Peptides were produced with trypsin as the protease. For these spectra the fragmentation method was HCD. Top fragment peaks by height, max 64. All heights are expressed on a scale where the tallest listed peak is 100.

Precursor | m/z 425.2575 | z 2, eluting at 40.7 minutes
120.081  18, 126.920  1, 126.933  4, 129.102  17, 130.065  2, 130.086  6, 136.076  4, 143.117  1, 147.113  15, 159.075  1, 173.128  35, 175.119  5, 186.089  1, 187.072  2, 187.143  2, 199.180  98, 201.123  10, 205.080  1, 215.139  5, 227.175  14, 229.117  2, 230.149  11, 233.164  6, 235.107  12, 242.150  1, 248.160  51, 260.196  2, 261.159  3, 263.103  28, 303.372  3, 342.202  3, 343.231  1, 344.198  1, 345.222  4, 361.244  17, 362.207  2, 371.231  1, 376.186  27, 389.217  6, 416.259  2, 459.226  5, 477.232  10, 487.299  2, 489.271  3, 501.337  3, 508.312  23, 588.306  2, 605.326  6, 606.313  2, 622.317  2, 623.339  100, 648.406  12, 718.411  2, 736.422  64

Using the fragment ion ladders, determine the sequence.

From precursor m/z 425.2575 and charge 2+, the neutral mass comes to 848.500 Da.

y ions in order from the C-terminus, measured from water plus a proton (19.018):
y1 147.113: +128.095 = K
y2 248.160: +101.047 = T
y3 361.244: +113.084 = L/I
y4 508.312: +147.068 = F
y5 623.339: +115.027 = D
y6 736.422: +113.083 = L/I
What is left from the last y ion to MH+: 113.09 = L/I

The b ladder begins at 1.007 (a proton) and is read from the N-terminus:
b2 227.175: +226.168 = maybe L/I + L/I
b3 342.202: +115.027 = D
b4 489.271: +147.069 = F
Whole peptide (MH+, less water) minus the last b ion: 342.23 = an unread stretch

The matched peptide is IIDFLTK, calculated mass 848.501 Da. The mass differences alone cannot distinguish L from I.

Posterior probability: 95%
Peak identities: {"immonium F": 120.081, "y1-H2O": 129.102, "y1-NH3": 130.086, "y1": 147.113, "int(LT-CO)": 187.143, "a2": 199.180, "int(ID-CO)": 201.123, "int(LT)": 215.139, "b2": 227.175, "int(ID)": 229.117, "y2-H2O": 230.149, "int(FL-CO)": 233.164, "int(DF-CO)": 235.107, "y2": 248.160, "int(FL)": 261.159, "int(DF)": 263.103, "b3": 342.202, "y3-H2O": 343.231, "int(FLT-H2O)": 344.198, "y3": 361.244, "int(FLT)": 362.207, "int(IDF)": 376.186, "int(DFLT)": 477.232, "b4": 489.271, "y4": 508.312, "y5-H2O": 605.326, "y5-NH3": 606.313, "y5": 623.339, "y6-H2O": 718.411, "y6": 736.422}